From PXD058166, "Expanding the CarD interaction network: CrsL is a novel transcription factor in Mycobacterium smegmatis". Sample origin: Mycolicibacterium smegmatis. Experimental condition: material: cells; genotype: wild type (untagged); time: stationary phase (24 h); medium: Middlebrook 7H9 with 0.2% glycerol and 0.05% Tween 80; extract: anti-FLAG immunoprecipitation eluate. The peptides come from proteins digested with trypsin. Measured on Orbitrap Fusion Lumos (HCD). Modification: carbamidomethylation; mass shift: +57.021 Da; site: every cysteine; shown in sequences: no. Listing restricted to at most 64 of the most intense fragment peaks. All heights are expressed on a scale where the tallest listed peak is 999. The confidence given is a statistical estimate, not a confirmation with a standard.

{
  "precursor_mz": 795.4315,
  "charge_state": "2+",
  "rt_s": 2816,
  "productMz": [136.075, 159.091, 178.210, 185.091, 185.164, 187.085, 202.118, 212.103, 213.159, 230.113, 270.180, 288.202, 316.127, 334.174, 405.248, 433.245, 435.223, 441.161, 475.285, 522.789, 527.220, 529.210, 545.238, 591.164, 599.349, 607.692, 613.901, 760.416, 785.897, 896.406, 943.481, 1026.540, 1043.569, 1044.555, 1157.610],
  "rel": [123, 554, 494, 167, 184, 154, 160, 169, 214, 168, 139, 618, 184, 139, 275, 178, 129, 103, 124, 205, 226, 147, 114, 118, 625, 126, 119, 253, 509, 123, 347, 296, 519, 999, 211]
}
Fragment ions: imm(Y) = 136.075, a2 = 185.164, internal GTA-H2O = 212.103, b2 = 213.159, internal GTA = 230.113, b3 = 270.180, y2 = 288.202, internal GYI = 334.174, a4 = 405.248, b4 = 433.245, y8-NH3^2+ = 435.223, y5 = 599.349, y9 = 943.481, y11 = 1157.610
Peptide call: LVGYITGTADPVDIR
Chance of being right: 0.90
Modified residues: none; Elemental formula: C71H116N18O23; Theoretical neutral mass: 1588.8461 Da; Share of listed intensity explained: 38%; Cleavages seen: 6 of 14; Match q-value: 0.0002; Observed mass: 1588.848 Da; Order not shown by the fragments: L1-V2, I5-T6, G7-D10, P11-D13, I14-R15